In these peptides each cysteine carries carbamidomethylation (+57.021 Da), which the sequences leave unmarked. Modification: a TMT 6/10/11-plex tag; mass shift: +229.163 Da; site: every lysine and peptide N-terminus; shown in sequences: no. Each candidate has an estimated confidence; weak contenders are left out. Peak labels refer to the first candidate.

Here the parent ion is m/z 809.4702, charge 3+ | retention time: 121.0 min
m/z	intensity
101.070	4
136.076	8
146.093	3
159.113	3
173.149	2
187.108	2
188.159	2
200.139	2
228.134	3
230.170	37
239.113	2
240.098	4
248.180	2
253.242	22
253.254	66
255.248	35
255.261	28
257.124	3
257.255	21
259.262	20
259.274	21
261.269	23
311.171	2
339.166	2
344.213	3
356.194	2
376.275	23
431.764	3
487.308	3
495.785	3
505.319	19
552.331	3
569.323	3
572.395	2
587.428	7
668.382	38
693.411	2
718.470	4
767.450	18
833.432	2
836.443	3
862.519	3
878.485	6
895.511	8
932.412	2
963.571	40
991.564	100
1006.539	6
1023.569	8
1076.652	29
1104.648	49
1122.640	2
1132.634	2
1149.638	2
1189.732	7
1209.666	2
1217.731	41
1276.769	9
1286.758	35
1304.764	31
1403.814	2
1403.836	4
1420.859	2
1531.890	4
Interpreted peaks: 376.275 y1 +K, 505.319 y2 +E, 668.382 y3 +Y, 767.450 y4 +V, 895.511 y5 +Q, 1023.569 y6 +Q, 1122.640 y7 +V, 1209.666 y8 +S, 587.428 b1 +K, 718.470 b2 +M, 862.519 b4 +SG, 431.764 b4^2, 991.564 b5 +E, 1104.648 b6 +I, 1217.731 b7 +L, 1304.764 b8 +S, 1403.836 b9 +V, 1531.890 b10 +Q, 487.308 y2-H2O, 878.485 y5-NH3, 1006.539 y6-NH3, 1286.758 b8-H2O, 693.411 b9-H2O^2, 963.571 a5, 1076.652 a6, 1189.732 a7, 1276.769 a8, 159.113 internal-SV-CO, 187.108 internal-SV, 200.139 internal-VQ-CO, 228.134 internal-VQ, 257.124 internal-QQ, 356.194 internal-VQQ, 101.070 Imm-Q, 136.076 Imm-Y, 230.170 intact tag
Best candidate: KMSGEILSVQQVYEK
Certainty: 99%
Modified residues: only the fixed ones; Formula: C100[13C]12H187N22[15N]3O31S; Error: +1.2 ppm; Species: Mytilus galloprovincialis; Precursor neutral mass: 2425.389 Da; Stretches of unproven order: S3-G4

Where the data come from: The biological source of the sample is Mytilus galloprovincialis. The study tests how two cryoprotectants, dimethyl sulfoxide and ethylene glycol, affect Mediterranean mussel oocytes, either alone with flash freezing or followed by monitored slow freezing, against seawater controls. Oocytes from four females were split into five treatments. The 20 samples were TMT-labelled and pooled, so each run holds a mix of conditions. Recorded for this sample: material: oocytes; multiplexed conditions: seawater control, DMSO 1.5 M, ethylene glycol 1.5 M, each cryoprotectant with flash freezing or monitored slow freezing; fraction: 6. The peptides come from proteins digested with trypsin. Instrument used: LTQ Orbitrap Elite.